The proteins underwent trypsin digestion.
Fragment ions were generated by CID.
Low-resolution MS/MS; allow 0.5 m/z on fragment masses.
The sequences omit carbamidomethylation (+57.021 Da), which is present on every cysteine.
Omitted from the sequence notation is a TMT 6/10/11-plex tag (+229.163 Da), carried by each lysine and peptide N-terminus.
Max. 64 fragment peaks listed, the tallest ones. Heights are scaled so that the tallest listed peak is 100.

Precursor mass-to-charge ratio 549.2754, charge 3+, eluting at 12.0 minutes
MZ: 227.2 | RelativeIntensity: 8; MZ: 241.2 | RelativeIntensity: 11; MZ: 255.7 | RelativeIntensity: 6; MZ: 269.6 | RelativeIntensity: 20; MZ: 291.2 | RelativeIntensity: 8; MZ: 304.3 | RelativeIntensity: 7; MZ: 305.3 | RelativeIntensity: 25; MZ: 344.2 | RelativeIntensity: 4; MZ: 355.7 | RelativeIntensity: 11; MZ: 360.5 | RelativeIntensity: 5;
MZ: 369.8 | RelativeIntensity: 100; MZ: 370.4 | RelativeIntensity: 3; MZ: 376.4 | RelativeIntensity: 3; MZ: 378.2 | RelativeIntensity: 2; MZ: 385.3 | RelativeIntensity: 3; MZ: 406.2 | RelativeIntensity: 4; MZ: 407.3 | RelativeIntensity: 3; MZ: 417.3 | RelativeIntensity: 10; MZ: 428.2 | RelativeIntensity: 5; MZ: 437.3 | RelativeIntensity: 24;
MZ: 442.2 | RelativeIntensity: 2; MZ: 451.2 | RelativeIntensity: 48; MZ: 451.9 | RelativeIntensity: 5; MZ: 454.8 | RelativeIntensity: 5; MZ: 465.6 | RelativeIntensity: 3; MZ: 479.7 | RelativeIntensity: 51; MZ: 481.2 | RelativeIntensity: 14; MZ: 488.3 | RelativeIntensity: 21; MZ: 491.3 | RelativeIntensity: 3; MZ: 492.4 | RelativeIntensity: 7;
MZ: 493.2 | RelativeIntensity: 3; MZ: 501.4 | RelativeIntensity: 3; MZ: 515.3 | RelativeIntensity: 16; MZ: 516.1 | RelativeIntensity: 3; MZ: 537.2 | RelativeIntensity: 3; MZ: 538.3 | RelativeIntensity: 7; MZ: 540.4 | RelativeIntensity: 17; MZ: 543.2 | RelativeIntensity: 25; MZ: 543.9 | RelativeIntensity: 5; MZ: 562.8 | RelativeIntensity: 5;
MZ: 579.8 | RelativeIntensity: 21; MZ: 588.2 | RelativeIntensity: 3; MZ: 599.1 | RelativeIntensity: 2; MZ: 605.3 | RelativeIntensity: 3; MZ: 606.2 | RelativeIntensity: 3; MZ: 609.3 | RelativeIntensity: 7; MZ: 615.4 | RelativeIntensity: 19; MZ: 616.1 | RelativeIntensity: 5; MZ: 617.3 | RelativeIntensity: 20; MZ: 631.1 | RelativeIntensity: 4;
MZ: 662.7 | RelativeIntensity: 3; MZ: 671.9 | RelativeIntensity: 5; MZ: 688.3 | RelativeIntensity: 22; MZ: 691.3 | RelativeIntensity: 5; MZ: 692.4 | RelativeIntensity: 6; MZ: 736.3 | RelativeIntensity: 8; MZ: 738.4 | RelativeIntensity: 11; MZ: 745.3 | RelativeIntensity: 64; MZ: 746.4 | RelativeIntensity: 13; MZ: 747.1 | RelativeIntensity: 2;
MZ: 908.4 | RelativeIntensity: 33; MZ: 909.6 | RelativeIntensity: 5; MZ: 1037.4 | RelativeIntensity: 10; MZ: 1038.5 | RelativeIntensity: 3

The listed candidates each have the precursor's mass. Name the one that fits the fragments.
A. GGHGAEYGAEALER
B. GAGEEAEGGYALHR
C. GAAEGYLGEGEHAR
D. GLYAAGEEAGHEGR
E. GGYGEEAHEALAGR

A - GGHGAEYGAEALER. Count of matched b and y ions: 25 for A, 4 for B, 5 for C, 3 for D and 6 for E.

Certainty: secure
Labelled peaks: 369.8 b6^2 | 745.3 y7 | 479.7 b8^2 | 451.2 b7^2 | 908.4 y8 | 305.3 b5^2 | 543.2 precursor-H2O^3 | 688.3 y6 | 579.8 b10^2 | 488.3 y4 | 269.6 b4^2 | 617.3 y5 | 615.4 b11^2 | 515.3 b9^2 | 481.2 b3 | 746.4 y7 iso1 | 241.2 b3^2 | 738.4 b6 | 1037.4 y9 | 417.3 y3 | 736.3 b13^2 | 538.3 b4 | 304.3 y2 | 609.3 b5 | 909.6 y8 iso1 | 454.8 y8^2 | 344.2 b2 | 1038.5 y9 iso1